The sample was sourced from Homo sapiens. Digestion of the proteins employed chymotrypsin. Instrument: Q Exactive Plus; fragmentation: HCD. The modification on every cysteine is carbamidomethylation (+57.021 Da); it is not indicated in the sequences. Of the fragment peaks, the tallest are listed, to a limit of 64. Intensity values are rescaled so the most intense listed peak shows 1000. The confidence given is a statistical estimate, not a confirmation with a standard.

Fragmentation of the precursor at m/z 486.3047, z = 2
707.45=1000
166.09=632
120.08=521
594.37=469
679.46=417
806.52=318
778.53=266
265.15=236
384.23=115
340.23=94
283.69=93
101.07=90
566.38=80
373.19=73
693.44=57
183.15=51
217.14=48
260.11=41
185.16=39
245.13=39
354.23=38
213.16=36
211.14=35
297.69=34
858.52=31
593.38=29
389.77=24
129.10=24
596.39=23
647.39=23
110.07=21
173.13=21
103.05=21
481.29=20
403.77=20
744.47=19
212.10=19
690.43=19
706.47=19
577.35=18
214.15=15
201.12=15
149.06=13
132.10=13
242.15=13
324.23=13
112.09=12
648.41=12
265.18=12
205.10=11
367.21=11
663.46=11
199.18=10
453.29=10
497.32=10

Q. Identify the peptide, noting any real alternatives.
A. INRPIIVF - confident, 99%

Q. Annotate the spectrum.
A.
- b_6, 707.45
- y_1, 166.09
- F immonium, 120.08
- b_5, 594.37
- a_6, 679.46
- b_7, 806.52
- a_7, 778.53
- y_2, 265.15
- b_3, 384.23
- a_5, 566.38
- PI-CO internal, 183.15
- IV-CO internal, 185.16
- b_6^2+, 354.23
- IV internal, 213.16
- PI internal, 211.14
- b_5^2+, 297.69
- y_7, 858.52
- b_4, 481.29
- b_7^2+, 403.77
- y_6, 744.47
- b_6-NH3, 690.43
- b_5-NH3, 577.35
- PII internal, 324.23
- R-NH3 immonium, 112.09
- b_3-NH3, 367.21
- a_4, 453.29

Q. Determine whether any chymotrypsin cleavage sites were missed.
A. No missed cleavages.

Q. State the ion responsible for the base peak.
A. What appears at m/z 707.45 is b_6, namely the first 6 residues (INRPII), charge 1+.